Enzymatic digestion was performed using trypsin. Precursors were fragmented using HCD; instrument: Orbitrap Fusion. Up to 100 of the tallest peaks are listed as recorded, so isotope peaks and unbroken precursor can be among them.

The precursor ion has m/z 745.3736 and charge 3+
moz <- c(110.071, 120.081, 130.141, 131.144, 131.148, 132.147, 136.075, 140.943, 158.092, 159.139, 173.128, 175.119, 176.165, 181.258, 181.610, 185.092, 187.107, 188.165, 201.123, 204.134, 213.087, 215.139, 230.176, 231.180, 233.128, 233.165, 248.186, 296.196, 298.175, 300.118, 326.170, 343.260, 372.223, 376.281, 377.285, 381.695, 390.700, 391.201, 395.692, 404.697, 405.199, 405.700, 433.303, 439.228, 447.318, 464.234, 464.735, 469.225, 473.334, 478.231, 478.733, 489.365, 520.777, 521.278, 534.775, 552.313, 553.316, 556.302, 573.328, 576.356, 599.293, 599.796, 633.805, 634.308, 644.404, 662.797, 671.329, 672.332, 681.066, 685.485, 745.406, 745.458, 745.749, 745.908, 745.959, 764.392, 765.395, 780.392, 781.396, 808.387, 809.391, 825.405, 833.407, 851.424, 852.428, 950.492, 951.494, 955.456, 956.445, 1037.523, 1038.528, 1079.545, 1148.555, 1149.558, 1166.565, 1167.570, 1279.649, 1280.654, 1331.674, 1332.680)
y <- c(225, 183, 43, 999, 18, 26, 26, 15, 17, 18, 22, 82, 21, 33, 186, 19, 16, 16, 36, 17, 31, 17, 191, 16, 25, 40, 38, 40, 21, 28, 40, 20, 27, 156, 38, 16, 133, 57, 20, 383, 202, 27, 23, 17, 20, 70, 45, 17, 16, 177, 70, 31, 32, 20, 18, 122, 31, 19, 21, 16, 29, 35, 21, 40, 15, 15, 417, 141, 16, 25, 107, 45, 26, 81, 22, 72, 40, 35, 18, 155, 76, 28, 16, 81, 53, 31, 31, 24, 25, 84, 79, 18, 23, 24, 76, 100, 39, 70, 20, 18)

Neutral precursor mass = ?
Evaluating 3 × (m/z − 1.00728) gives 2233.099 Da.

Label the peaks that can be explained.
| m/z | ion |
|---|---|
| 110.071 | imm(H) |
| 120.081 | imm(F) |
| 130.141 | reporter ion |
| 131.144 | reporter ion |
| 131.148 | reporter ion |
| 132.147 | reporter ion isotope |
| 136.075 | imm(Y) |
| 158.092 | y1-NH3+ |
| 175.119 | y1+ |
| 185.092 | internal SP |
| 187.107 | internal SV |
| 213.087 | internal PD |
| 300.118 | internal SPD |
| 326.170 | internal PDI |
| 395.692 | b4-H2O++ |
| 404.697 | b4++ |
| 405.199 | b4++ isotope |
| 405.700 | b4++ 2nd isotope |
| 439.228 | y3+ |
| 469.225 | b5-H2O++ |
| 478.231 | b5++ |
| 478.733 | b5++ isotope |
| 534.775 | b6++ |
| 552.313 | y4+ |
| 553.316 | y4+ isotope |
| 556.302 | b2+ |
| 599.293 | b7++ |
| 599.796 | b7++ isotope |
| 633.805 | b8-H2O++ |
| 671.329 | b3+ |
| 672.332 | b3+ isotope |
| 764.392 | y6+ |
| 765.395 | y6+ isotope |
| 780.392 | a4+ |
| 781.396 | a4+ isotope |
| 808.387 | b4+ |
| 809.391 | b4+ isotope |
| 833.407 | y7-H2O+ |
| 851.424 | y7+ |
| 852.428 | y7+ isotope |
| 950.492 | y8+ |
| 951.494 | y8+ isotope |
| 955.456 | b5+ |
| 1037.523 | y9+ |
| 1038.528 | y9+ isotope |
| 1148.555 | y10-H2O+ |
| 1149.558 | y10-NH3+ |
| 1166.565 | y10+ |
| 1167.570 | y10+ isotope |
| 1279.649 | y11+ |

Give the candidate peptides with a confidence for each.
[+229.1629]-YYDHFIESVSPDIYTR [0.99]